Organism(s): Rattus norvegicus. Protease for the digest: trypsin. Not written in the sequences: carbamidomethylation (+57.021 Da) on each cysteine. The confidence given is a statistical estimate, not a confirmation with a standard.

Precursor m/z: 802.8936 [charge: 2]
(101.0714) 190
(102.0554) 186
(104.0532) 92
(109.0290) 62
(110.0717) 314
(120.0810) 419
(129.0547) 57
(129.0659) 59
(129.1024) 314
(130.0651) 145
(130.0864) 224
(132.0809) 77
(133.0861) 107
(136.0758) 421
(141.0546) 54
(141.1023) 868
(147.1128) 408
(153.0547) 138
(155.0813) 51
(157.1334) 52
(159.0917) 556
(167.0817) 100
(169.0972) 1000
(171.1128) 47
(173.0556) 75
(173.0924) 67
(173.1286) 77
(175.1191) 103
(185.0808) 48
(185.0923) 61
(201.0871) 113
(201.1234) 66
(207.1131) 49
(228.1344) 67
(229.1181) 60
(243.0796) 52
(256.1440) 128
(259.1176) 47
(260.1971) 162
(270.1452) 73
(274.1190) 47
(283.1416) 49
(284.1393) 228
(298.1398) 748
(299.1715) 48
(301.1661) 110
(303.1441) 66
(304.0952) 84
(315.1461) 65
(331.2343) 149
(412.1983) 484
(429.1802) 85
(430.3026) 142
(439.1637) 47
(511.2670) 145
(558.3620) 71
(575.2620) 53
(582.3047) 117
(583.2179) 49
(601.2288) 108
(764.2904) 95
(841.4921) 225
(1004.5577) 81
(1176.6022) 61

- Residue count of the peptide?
  Its length is 14 residues.

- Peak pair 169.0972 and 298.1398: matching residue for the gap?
  Taking the difference yields 129.0426, in agreement with glutamate (E), residue mass 129.0426.

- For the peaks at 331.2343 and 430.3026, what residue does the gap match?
  Observed difference: 99.0683. Matching residue: valine (V). Residue mass: 99.0684.

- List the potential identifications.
  PAEMGDYPWQVAIK
ID confidence: very high, 99%

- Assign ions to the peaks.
  101.0714: immonium Q, 102.0554: immonium E, 104.0532: immonium M, 129.1024: y1-H2O, 130.0864: y1-NH3, 136.0758: immonium Y, 141.1023: a2, 147.1128: y1, 159.0917: immonium W, 169.0972: b2, 171.1128: internal VA, 173.0556: internal GD, 173.0924: internal AE-CO, 201.0871: internal AE, 228.1344: internal QV, 256.1440: internal PW-CO, 260.1971: y2, 270.1452: a3, 284.1393: internal PW, 298.1398: b3, 299.1715: internal QVA, 304.0952: internal MGD, 315.1461: internal WQ, 331.2343: y3, 412.1983: internal PWQ, 429.1802: b4, 430.3026: y4, 511.2670: internal PWQV, 558.3620: y5, 575.2620: internal YPWQ, 582.3047: internal PWQVA, 583.2179: b6-H2O, 601.2288: b6, 764.2904: b7, 841.4921: y7, 1004.5577: y8, 1176.6022: y10